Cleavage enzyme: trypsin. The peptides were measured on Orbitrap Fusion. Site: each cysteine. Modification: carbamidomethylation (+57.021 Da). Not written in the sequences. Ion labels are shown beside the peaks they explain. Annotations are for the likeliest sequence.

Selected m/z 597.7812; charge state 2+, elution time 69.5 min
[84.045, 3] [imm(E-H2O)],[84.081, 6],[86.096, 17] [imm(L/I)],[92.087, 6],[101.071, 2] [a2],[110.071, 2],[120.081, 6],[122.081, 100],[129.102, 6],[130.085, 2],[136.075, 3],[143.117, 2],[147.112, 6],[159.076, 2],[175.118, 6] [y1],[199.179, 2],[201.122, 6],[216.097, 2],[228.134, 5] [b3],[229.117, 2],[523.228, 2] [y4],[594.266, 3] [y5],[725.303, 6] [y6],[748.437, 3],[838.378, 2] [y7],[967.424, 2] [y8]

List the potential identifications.
1. GAVEIMASTCR (99%)

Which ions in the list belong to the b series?
b3.